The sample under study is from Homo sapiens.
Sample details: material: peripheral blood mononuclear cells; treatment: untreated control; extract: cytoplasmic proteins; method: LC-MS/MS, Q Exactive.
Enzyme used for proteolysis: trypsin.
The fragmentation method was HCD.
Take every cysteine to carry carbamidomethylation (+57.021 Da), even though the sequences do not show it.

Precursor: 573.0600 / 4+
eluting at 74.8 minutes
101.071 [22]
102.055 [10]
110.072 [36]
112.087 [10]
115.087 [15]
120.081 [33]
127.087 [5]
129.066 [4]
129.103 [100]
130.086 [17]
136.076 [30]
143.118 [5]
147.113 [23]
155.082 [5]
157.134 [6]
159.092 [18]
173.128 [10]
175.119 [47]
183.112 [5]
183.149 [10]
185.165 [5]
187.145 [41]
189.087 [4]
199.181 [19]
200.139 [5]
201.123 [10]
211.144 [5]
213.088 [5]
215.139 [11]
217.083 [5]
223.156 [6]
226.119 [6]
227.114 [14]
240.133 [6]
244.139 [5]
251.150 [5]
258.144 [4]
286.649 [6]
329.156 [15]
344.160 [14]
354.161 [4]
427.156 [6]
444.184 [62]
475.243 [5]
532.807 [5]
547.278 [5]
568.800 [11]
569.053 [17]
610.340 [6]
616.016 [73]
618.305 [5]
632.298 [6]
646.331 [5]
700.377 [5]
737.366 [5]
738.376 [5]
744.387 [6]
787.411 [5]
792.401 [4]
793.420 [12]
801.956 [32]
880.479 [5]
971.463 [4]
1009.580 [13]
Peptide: RGDDSRPGPWRPLVKPGGWR (90%)
Formula: C102H157N35O26 | Precursor error: +3.1 ppm | Share of listed intensity explained: 38% | Observed mass: 2288.211 Da | Order not fixed by the main ion series: R1-D3, S5-R6, P7-R11, P12-V14, G17-W19
Labelled peaks: 112.087 = Imm-R-NH3; 159.092 = Imm-W; 175.119 = y1; 286.649 = y5++; 329.156 = b3; 344.160 = b6++; 427.156 = b4-NH3; 444.184 = b4; 475.243 = y4; 568.800 = precursor-NH3++++; 569.053 = precursor-NH3++++ M+1; 616.016 = y16+++; 632.298 = b11-NH3++; 700.377 = y6; 737.366 = b13-NH3++; 801.956 = y14++; 1009.580 = y9